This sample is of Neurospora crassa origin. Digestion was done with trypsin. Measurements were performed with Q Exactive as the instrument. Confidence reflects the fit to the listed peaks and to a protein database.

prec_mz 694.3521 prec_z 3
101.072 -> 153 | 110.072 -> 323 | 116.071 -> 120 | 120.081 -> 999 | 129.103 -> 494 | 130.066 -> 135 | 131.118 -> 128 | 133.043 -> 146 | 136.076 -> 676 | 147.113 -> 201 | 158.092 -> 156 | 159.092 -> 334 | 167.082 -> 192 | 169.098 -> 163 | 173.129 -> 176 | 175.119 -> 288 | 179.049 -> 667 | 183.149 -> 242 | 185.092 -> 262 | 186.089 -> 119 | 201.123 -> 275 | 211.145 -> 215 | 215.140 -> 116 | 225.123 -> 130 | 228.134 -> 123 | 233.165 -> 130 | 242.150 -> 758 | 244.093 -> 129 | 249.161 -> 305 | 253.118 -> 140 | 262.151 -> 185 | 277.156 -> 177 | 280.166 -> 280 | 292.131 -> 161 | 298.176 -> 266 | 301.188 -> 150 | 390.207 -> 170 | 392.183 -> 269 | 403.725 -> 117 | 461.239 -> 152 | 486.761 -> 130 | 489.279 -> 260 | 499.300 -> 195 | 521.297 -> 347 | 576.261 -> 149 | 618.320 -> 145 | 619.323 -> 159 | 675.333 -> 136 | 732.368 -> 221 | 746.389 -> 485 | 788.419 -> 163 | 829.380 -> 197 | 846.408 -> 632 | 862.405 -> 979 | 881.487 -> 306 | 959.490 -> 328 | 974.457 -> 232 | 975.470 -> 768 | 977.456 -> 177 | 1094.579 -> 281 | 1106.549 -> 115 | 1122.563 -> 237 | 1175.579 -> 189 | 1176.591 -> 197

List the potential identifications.
LRDAYQDLFINNEVQSR, confident, 99%

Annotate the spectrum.
101.07	imm(Q)
120.08	imm(F)
136.08	imm(Y)
158.09	y1-NH3
175.12	y1
262.15	y2
390.21	y3
489.28	y4
618.32	y5
619.32	b5
675.33	b11^2+
732.37	y6
829.38	y7-NH3
846.41	y7
862.41	b7
959.49	y8
975.47	b8
1106.55	y9
1122.56	b9

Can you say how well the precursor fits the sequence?
Taking 694.3519 as the calculated m/z, the error equals +0.3 ppm.

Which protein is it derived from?
KapG protein (NCU06578, Q7S8N6), residues 297 to 313.

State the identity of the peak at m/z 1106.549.
The peak at m/z 1106.549 comes from y9, that is, the last 9 residues (FINNEVQSR), charge 1+.

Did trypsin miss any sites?
1 (after R2).